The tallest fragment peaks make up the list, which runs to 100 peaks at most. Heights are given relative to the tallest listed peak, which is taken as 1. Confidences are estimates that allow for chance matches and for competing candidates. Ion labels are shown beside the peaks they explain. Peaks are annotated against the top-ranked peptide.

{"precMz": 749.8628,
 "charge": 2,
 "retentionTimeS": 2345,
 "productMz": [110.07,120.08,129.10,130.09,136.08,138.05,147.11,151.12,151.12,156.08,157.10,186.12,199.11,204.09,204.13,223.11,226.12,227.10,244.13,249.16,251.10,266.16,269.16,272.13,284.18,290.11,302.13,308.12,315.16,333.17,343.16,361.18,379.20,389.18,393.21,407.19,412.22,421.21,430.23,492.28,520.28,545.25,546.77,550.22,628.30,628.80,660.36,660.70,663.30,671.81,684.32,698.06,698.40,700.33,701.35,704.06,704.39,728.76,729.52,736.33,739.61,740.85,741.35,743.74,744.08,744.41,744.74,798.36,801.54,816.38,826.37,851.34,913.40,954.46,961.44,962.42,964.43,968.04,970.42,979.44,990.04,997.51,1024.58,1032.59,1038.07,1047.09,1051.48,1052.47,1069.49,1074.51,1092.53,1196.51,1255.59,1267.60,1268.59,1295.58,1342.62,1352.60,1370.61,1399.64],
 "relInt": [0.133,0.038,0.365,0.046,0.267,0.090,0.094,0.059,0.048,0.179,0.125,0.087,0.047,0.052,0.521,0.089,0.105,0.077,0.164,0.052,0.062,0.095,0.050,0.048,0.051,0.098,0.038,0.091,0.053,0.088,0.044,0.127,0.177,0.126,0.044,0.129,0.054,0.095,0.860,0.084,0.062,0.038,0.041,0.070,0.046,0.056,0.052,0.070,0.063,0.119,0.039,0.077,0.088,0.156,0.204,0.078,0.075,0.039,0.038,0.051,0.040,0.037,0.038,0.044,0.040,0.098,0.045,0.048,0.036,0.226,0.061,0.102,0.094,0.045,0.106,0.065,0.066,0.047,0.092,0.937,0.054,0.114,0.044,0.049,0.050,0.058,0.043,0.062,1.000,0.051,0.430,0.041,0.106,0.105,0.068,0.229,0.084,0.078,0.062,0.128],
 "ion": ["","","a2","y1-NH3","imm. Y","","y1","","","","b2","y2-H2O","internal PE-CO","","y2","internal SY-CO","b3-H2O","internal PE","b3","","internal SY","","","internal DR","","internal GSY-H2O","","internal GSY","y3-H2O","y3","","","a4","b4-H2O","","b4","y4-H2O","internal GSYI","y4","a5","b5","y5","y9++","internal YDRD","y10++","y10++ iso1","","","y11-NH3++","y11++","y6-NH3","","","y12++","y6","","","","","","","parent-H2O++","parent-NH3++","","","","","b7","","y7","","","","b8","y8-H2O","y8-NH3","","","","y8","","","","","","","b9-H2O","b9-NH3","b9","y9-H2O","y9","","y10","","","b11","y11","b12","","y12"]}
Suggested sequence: VGSYIYDRDPEGK
Confidence: 99%
Mods: none; Formula: C66H99N17O23; Precursor mass error: +0.7 ppm; Share of listed intensity explained: 74%; Cleavages seen: 12 of 12; Protein match: Cysteine-rich protein 2 (CRIP2, P52943); Location: 193-205; Observed mass: 1497.711 Da; Residues whose order the peaks leave open: none

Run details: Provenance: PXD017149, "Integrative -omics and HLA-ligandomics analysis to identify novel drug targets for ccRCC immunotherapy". The sample was prepared from Homo sapiens. No enzymatic digestion preceded the measurement of these peptides. Fragment spectra were generated by HCD and measured on LTQ Orbitrap.